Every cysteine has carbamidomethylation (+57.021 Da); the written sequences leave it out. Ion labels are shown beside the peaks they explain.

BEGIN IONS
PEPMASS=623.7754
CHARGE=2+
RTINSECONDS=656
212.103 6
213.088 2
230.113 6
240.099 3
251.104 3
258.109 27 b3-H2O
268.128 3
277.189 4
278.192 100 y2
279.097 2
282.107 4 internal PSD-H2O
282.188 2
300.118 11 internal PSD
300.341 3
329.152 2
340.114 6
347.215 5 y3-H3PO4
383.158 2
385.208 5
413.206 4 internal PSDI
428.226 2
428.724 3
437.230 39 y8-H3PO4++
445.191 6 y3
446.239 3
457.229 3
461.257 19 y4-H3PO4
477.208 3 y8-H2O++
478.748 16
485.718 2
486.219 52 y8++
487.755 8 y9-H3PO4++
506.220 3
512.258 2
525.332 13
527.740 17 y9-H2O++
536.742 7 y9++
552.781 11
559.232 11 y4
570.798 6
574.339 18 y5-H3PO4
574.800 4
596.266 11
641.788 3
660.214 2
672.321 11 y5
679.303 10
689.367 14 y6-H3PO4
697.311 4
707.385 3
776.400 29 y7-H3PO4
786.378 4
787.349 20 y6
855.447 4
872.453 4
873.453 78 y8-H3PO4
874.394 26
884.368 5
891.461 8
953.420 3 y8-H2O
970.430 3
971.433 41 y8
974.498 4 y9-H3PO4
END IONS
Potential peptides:
  SSTPSDINS[+79.9663]PR[+6.0201] - 0.99
Intensity explained: 72%; Bond coverage: 7 of 10; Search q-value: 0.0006; Precursor neutral mass: 1245.536 Da; Order taken from the database: P4-S5, P10-R11

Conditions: The sample originates from Homo sapiens. Recorded for this sample: strain: Jurkat (CD22BBz CAR clone) co-incubated with NALM6; material: cells; time: 15 min co-incubation; extract: phosphopeptides (TiO2 and Fe-NTA enrichment); fraction: high pH fraction 6. Cleavage enzyme: trypsin. MS instrument: Q Exactive HF-X | fragmentation: HCD.